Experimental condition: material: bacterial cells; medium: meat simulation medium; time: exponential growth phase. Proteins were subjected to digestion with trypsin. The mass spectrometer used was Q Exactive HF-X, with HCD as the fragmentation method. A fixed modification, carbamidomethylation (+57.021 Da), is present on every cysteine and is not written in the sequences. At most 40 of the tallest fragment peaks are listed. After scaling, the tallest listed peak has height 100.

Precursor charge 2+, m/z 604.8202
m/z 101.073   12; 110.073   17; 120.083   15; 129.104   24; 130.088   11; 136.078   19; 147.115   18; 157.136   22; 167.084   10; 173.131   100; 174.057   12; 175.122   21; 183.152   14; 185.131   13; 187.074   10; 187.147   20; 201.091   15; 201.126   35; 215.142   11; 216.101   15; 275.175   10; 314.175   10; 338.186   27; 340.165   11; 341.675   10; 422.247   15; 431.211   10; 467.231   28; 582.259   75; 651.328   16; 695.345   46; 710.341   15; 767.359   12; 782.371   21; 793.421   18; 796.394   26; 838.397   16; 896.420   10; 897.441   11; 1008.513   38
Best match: SLSQEELFQK
Confidence in the match: almost certain, 99%
PTMs: none
Molecular formula: C53H85N13O19
Error: +14.4 ppm
Intensity explained: 35%
Backbone bonds with an ion: 5 of 9
Protein match: DNA polymerase III PolC-type (polC, A0AAW9JNV0)
Taxon: Carnobacterium maltaromaticum
Measured neutral mass: 1207.626 Da
Annotation: 101.073 Imm-Q; 120.083 Imm-F; 129.104 y1-H2O; 130.088 y1-NH3; 147.115 y1; 173.131 a2; 201.126 b2; 275.175 y2; 422.247 y3; 793.421 y6; 1008.513 y8